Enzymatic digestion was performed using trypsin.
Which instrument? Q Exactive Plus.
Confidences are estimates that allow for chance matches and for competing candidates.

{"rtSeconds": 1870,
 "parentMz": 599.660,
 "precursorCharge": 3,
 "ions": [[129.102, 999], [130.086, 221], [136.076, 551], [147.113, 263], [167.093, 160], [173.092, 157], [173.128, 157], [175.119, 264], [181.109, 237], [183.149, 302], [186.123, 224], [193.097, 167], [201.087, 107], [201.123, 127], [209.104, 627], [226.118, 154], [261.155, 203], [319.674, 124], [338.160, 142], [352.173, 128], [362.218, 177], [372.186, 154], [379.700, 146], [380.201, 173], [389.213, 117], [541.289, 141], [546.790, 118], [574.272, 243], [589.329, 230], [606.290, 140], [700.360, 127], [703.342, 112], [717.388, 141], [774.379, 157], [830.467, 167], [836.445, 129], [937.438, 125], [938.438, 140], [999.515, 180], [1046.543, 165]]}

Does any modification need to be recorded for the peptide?
No, there is none to report.

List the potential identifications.
HAFGKPISELQSIQNK
Confidence in the match: 99%

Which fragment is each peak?
147.11 (y1) | 261.16 (y2) | 389.21 (y3) | 589.33 (y5) | 717.39 (y6) | 830.47 (y7) | 1046.54 (y9) | 209.10 (b2) | 541.29 (b5) | 319.67 (b6++) | 129.10 (y1-H2O) | 130.09 (y1-NH3) | 372.19 (y3-NH3) | 700.36 (y6-NH3) | 338.16 (b3-H2O) | 181.11 (a2)

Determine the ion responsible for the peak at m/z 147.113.
The ion at m/z 147.113 is y1, corresponding to the last residue (K), charge 1+.

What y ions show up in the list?
y1, y2, y3, y5, y6, y7 and y9.

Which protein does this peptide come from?
Short-chain specific acyl-CoA dehydrogenase, mitochondrial (ACD1, B5Y5R5), residues 320 to 335.

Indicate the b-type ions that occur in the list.
b2, b5 and b6.